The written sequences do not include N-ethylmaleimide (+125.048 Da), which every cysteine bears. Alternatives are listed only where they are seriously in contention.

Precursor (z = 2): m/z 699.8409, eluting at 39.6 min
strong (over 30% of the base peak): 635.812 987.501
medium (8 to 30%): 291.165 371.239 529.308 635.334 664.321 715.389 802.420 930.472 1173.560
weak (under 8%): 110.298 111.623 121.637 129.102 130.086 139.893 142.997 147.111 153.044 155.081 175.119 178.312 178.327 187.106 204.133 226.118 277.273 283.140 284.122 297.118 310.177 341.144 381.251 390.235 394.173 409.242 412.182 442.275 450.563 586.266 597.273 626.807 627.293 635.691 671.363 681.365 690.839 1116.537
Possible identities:
1) AGPGEGQSWSAPVR - 99%
Theoretical neutral mass: 1397.6688 Da
Bonds covered: 12 of 13
Neutral mass: 1397.667 Da
Order not shown by the fragments: P12-V13
Peak assignments: internal-GP at 155.081 | y1 at 175.119 | b3 at 226.118 | b4 at 283.140 | internal-PGE at 284.122 | internal-GPGE at 341.144 | y3 at 371.239 | b5-H2O at 394.173 | b5 at 412.182 | y4 at 442.275 | y5 at 529.308 | y12-H2O^2 at 626.807 | y12-NH3^2 at 627.293 | y12^2 at 635.812 | y13^2 at 664.321 | precursor-H2O^2 at 690.839 | y6 at 715.389 | y7 at 802.420 | y8 at 930.472 | y9 at 987.501 | y10 at 1116.537 | y11 at 1173.560

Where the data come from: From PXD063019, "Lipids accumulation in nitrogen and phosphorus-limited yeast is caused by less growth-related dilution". Species in the dataset: Yarrowia lipolytica and Rhodotorula toruloides. The sample: strain: IFO0880; material: cells; method: label-free data-dependent acquisition, Orbitrap Fusion Lumos. Enzyme: trypsin. Fragmentation method: HCD.